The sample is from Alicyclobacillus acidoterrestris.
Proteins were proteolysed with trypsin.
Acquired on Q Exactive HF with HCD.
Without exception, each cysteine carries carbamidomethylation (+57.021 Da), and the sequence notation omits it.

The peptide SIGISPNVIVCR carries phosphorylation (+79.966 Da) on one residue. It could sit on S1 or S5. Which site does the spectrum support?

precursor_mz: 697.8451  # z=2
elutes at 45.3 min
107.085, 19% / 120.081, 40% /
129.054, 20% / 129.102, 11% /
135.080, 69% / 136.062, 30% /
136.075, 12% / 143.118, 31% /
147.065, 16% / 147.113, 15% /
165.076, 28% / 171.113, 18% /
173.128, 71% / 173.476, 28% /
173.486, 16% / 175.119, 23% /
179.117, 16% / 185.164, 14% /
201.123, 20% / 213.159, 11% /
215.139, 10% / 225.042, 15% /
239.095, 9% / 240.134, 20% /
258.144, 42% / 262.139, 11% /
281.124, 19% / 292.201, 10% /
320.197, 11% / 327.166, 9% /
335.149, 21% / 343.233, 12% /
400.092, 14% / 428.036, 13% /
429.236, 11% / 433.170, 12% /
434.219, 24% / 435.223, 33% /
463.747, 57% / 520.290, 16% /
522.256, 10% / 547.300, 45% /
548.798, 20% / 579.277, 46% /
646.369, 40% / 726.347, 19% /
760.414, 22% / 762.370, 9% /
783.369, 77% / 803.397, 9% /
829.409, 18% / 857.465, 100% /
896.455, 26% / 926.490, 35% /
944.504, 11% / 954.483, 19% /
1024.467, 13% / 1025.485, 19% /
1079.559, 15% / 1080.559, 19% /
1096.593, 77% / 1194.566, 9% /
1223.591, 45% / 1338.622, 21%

It sits on S5: SIGIS[+79.9663]PNVIVCR. The ion evidence from b2 at 201.123, b3 at 258.144 and y8 at 1024.467 matches a modified S5 and not a modification on S1.

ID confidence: 0.99
Assigned peaks:
143.118: int IG-CO
171.113: int IG
173.128: a2
175.119: y1
185.164: int VI-CO
201.123: b2
213.159: int VI
240.134: b3-H2O
258.144: b3
335.149: y2
429.236: y7²⁺
434.219: y3
463.747: y8-H3PO4²⁺
520.290: y9-H3PO4²⁺
547.300: y4
548.798: y10-H3PO4²⁺
646.369: y5
760.414: y6
857.465: y7
926.490: y8-H3PO4
1024.467: y8
1096.593: y10-H3PO4
1194.566: y10